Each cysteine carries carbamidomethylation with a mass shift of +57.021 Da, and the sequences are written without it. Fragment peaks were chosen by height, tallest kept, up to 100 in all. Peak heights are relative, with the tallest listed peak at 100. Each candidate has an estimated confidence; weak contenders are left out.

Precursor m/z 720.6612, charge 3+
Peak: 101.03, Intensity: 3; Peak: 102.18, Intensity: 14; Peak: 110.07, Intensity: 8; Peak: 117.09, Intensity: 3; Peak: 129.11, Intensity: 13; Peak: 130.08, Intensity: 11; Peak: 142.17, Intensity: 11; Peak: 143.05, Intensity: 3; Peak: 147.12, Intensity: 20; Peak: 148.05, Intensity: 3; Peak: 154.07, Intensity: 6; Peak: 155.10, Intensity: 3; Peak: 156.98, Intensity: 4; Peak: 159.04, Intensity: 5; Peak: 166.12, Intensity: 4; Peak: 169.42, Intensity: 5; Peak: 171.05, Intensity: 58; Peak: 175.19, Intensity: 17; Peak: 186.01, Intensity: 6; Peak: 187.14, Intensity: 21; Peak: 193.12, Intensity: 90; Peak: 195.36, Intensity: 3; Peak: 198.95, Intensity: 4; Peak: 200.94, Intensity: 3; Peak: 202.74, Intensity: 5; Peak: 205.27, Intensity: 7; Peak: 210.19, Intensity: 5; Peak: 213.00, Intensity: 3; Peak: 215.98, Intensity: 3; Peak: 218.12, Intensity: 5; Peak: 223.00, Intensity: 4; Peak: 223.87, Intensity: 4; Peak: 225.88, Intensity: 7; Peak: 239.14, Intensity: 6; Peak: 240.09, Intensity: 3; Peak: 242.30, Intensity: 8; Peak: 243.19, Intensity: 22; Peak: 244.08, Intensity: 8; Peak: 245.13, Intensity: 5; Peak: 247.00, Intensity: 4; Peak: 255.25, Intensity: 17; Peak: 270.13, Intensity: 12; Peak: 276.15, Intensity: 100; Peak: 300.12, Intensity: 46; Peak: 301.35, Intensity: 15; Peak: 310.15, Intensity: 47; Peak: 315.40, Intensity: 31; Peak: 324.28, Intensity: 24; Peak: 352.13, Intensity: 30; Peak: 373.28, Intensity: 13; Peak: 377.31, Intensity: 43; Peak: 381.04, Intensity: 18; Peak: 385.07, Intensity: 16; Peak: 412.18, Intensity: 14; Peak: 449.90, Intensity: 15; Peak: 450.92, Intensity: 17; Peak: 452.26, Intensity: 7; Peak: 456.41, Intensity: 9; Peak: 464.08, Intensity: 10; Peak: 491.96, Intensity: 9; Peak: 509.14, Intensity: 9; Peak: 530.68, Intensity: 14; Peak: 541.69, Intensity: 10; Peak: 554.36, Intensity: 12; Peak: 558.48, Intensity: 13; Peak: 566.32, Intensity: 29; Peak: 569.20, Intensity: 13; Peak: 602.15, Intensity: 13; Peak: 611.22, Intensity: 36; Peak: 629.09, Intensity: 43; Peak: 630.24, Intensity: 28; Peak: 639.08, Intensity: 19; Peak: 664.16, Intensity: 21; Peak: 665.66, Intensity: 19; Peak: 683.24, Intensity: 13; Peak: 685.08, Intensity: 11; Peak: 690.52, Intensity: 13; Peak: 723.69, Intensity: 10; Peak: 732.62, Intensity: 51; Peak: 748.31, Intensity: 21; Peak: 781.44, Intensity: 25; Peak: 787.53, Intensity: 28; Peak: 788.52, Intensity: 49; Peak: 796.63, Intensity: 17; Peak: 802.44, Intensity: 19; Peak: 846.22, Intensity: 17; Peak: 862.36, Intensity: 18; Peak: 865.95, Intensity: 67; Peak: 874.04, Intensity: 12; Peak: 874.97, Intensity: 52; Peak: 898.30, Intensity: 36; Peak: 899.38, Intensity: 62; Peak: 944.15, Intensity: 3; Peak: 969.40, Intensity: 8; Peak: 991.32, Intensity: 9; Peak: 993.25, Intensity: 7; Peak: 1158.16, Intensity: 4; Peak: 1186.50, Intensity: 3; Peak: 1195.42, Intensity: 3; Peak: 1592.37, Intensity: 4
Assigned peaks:
y1 +R: 175.19
y3 +SD: 377.31
y5 +HD: 629.09
y5^2: 315.40
y8 +GPD: 898.30
y8^2: 449.90
y14^2: 732.62
y15^2 +Q: 796.63
y16^2 +V: 846.22
y19^3 +ELG: 664.16
y20^3 +G: 683.24
b2 +LG: 171.05
b3 +E: 300.12
b6 +LGV: 569.20
b20^2: 993.25
y1-H2O: 156.98
y5-H2O: 611.22
y11-NH3: 1195.42
b5-H2O: 452.26
Imm-H: 110.07
Interpretation: LGELGVQGGHQADGPDHDSDR
Match probability: 0.99
Molecular formula: C87H134N30O35
Theoretical neutral mass: 2158.9628 Da
Error: -0.5 ppm
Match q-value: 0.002

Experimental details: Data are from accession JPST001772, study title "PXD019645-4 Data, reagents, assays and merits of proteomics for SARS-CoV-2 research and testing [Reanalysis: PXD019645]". The proteins underwent trypsin digestion. MS/MS acquired on Orbitrap Fusion Lumos. Fragment tolerance: 0.5 m/z.